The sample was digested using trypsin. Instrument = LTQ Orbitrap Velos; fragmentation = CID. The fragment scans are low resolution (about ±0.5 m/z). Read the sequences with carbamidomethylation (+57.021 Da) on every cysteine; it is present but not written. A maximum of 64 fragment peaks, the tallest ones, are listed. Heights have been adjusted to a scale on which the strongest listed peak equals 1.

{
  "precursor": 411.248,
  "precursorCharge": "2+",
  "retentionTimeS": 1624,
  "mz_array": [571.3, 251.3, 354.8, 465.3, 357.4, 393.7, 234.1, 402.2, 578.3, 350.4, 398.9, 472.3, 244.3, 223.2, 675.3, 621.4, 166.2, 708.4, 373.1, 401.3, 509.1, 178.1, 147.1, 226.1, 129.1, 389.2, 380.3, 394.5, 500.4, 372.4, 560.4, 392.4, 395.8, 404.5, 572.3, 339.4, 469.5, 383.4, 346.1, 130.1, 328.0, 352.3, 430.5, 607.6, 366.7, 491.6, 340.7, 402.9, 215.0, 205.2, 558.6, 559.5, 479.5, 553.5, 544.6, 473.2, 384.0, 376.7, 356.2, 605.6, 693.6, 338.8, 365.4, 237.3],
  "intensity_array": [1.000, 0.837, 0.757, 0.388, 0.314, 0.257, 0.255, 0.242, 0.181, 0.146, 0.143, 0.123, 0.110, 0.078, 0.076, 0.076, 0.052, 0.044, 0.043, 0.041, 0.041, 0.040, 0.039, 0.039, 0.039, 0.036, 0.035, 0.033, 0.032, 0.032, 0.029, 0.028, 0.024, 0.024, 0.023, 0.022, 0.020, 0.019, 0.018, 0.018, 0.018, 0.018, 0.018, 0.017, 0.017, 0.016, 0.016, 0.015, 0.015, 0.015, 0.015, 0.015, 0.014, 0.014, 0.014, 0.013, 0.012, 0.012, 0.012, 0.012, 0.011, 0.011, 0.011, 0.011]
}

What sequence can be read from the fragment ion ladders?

Precursor at m/z 411.248 and 2+, hence neutral mass 820.481 Da.

y ions in order from the C-terminus, measured from water plus a proton (19.018):
y1 147.1: +128.1 = K/Q
y2 244.3: +97.2 = P
y3 357.4: +113.1 = L/I
y4 472.3: +114.9 = D
y5 571.3: +99.0 = V
y6 708.4: +137.1 = H
From: last y ion; to: whole peptide (MH+); difference: 113.1 = L/I

b ions: N-terminus first, starting mass one proton (1.007):
b2 251.3: +250.3 = tentatively H + L/I, or S + Y, order unknown
b3 350.4: +99.1 = V
b4 465.3: +114.9 = D
b5 578.3: +113.0 = L/I
b6 675.3: +97.0 = P
From the last b ion to the whole peptide (MH+ - H2O): 128.2 = K/Q

For the matched peptide, LHVDLPK, the calculated mass is 820.481 Da. Telling L from I or K from Q takes more than these masses.

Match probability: 99%
Identified fragments:
147.1,y1
244.3,y2
357.4,y3
472.3,y4
571.3,y5
708.4,y6
354.8,y6 2+
251.3,b2
350.4,b3
465.3,b4
578.3,b5
675.3,b6
129.1,y1-H2O
226.1,y2-H2O
234.1,b2-NH3
560.4,b5-H2O
223.2,a2
402.2,parent-H2O 2+
473.2,y4 isotope
572.3,y5 isotope